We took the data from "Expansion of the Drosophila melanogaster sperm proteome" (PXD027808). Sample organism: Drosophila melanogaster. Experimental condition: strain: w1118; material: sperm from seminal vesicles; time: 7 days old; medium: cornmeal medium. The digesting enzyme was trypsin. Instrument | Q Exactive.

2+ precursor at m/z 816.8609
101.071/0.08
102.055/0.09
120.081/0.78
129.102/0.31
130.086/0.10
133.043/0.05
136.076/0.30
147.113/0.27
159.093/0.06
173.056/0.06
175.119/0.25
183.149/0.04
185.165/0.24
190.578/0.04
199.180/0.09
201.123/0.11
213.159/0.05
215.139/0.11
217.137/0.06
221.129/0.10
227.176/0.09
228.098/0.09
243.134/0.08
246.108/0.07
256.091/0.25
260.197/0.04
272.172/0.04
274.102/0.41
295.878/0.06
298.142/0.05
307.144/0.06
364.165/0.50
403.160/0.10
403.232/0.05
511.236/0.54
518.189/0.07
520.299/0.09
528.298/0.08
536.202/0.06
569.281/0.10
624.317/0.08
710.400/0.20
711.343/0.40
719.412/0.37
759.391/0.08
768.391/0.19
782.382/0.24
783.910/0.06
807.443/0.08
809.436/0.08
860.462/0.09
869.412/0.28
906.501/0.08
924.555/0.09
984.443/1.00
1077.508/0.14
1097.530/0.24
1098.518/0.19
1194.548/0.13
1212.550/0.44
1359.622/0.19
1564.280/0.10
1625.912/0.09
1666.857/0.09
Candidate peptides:
#1 DGTFDLDSASLFGC[+57.0215]K (almost certain, 99%)
Molecular formula: C70H105N17O26S
Theoretical neutral mass: 1631.7137 Da
Precursor mass error: -4.0 ppm
Share of listed intensity explained: 62%
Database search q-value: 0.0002
Measured neutral mass: 1631.707 Da
Peak assignments:
imm. F: 120.081
y1-18: 129.102
y1-17: 130.086
imm. C(cam): 133.043
y1: 147.113
b2: 173.056
int(SL): 201.123
a3: 246.108
b3-18: 256.091
b3: 274.102
y2: 307.144
y3: 364.165
b4-18: 403.160
y4: 511.236
b5-18: 518.189
b5: 536.202
y5: 624.317
y6: 711.343
y7: 782.382
y8: 869.412
y9: 984.443
y10: 1097.530
y11-18: 1194.548
y11: 1212.550
y12: 1359.622